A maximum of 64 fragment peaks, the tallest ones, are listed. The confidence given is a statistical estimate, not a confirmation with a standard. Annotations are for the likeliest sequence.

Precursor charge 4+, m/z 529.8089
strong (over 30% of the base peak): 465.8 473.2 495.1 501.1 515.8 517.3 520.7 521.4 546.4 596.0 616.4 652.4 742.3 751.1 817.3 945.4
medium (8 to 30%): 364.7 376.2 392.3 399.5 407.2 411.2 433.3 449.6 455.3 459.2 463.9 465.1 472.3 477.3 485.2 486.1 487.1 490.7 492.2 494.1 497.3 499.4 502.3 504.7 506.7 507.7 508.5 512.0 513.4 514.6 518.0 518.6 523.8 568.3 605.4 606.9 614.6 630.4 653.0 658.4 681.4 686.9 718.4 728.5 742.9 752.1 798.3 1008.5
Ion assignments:
ion	m/z
y4	497.3
y5	568.3
y6	681.4
y10(2+)	546.4
y11(2+)	596.0
y12(2+)	652.4
y13(2+)	686.9
y14(2+)	751.1
y14(3+)	501.1
b3	517.3
b4	616.4
b12(2+)	718.4
b3-H2O	499.4
Matches: {"(tmt)-ISSVQS(-h2o)IVPALEIANAHR": "90%"}
Monoisotopic mass: 2115.2003 Da; Mass error: +2.9 ppm; Share of listed intensity explained: 29%; Bond coverage: 9 of 17; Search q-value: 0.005; Source protein: 60 kDa heat shock protein, mitochondrial (Hspd1, P63038); Protein positions: 251-268; Species: Mus musculus; Order taken from the database: I1-S3, P9-E12, N15-R18

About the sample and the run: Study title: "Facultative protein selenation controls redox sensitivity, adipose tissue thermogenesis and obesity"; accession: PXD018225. Organism of origin: Mus musculus. The peptides result from digestion with trypsin. Run on LTQ Orbitrap Velos, fragmented with CID. Fragment masses are of low resolution, good to about 0.5 m/z.